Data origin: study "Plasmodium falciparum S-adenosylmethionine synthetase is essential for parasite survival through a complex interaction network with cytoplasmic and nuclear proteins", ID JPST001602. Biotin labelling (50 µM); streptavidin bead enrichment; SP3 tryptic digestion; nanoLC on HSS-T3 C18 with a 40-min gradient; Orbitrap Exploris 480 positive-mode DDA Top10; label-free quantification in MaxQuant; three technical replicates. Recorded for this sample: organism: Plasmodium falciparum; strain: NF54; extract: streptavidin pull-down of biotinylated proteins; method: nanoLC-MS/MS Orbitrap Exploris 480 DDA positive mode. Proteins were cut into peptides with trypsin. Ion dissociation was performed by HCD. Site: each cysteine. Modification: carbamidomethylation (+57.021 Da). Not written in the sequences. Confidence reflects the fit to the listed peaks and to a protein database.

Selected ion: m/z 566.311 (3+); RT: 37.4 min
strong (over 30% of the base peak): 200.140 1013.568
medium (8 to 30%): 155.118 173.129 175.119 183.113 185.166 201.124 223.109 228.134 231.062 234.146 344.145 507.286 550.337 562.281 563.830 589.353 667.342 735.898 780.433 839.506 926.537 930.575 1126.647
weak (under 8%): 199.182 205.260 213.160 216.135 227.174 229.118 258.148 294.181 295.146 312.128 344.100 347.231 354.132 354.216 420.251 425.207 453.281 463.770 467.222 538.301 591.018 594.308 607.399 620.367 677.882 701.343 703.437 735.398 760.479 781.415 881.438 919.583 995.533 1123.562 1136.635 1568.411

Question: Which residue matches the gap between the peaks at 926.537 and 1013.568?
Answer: The residue mass of serine (S) is 87.032, which matches the gap of 87.031.

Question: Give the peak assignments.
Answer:
234.146 y2 +SK
347.231 y3 +I
589.353 y5 +LE
839.506 y7 +HI
420.251 y7(2+)
926.537 y8 +S
463.770 y8(2+)
1013.568 y9 +S
507.286 y9(2+)
1126.647 y10 +I
563.830 y10(2+)
620.367 y11(2+) +I
677.882 y12(2+) +D
735.398 y13(2+) +D
228.134 b2 +NI
216.135 y2-18
667.342 b6-17
200.140 a2
173.129 int IS-28
183.113 int IS-18
201.124 int IS
229.118 int ID
231.062 int DD
344.145 int IDD
735.898 y13(2+)+i

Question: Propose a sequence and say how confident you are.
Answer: NIDDIISSHILEISK (0.99)